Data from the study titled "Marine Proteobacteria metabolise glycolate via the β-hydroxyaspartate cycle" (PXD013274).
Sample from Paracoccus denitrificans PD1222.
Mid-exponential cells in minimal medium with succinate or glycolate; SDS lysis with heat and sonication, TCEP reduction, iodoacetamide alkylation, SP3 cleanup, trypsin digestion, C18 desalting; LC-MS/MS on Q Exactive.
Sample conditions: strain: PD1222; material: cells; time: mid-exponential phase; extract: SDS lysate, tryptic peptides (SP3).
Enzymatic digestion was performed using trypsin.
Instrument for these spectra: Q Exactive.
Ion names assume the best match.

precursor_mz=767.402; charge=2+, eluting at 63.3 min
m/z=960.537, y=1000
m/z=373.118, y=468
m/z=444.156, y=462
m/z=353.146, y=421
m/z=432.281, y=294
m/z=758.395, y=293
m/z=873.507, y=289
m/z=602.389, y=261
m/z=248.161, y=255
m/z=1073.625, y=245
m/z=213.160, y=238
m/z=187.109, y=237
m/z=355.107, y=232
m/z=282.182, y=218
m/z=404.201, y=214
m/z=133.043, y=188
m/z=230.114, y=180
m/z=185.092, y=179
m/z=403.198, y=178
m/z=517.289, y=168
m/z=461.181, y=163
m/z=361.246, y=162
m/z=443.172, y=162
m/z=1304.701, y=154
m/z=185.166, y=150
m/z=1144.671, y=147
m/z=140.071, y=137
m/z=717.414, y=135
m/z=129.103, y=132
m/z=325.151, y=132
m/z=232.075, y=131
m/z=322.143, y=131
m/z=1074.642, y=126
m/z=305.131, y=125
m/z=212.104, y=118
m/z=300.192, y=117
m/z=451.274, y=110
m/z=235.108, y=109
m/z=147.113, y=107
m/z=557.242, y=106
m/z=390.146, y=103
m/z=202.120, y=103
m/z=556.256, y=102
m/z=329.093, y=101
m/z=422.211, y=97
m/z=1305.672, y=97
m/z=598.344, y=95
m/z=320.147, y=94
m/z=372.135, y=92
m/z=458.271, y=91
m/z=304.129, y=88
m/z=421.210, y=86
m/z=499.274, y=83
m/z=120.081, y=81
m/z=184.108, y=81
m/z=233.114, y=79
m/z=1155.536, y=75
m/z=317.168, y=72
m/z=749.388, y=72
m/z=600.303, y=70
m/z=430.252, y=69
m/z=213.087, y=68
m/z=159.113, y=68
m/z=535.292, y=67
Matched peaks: 129.103 y(1)-H2O | 133.043 imm C(cam) | 147.113 y(1) | 202.120 a(2) | 212.104 b(2)-H2O | 213.087 b(2)-NH3 | 230.114 b(2) | 232.075 int(C(+57.02)A) | 248.161 y(2) | 361.246 y(3) | 372.135 b(3)-H2O | 373.118 b(3)-NH3 | 390.146 b(3) | 432.281 y(4) | 443.172 b(4)-H2O | 444.156 b(4)-NH3 | 461.181 b(4) | 556.256 b(5)-H2O | 557.242 b(5)-NH3 | 602.389 y(6) | 717.414 y(7) | 758.395 parent-H2O++ | 873.507 y(9) | 960.537 y(10) | 1073.625 y(11) | 1144.671 y(12) | 1155.536 b(12)-H2O | 1304.701 y(13)
Suggested sequence: QTC(+57.02)AISGVDGIALTK
Match confidence: confident
Could also be: n/a
Molecular formula: C64H112N18O23S; Monoisotopic mass: 1532.7868 Da; Matched intensity: 56%; Source protein: Adenylosuccinate synthetase (purA, A1AZM1); Measured neutral mass: 1532.789 Da